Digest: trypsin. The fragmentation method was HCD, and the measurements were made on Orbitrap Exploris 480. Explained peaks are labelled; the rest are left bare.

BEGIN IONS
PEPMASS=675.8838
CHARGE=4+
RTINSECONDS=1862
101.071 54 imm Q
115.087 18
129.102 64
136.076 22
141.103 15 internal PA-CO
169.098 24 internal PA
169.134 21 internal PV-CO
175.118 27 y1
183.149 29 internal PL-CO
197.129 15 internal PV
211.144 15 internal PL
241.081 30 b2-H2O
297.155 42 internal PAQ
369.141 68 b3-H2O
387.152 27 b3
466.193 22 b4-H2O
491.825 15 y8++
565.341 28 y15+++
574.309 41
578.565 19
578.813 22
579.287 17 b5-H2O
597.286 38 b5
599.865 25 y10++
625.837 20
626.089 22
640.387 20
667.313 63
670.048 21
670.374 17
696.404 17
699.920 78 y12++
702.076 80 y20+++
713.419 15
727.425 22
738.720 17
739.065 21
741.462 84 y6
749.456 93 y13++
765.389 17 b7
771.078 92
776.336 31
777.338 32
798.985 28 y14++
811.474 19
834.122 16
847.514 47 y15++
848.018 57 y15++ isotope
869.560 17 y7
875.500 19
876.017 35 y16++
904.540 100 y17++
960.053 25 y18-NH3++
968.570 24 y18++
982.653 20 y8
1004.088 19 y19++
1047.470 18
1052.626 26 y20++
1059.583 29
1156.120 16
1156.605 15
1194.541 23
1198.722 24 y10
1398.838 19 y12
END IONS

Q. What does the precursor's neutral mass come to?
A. 2699.506 Da, found by subtracting 1.00728 from the m/z and multiplying the difference by 4.

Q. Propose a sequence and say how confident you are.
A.
- EEQPLPAQGGPVVSITDLKPVKLER (confidence 99%)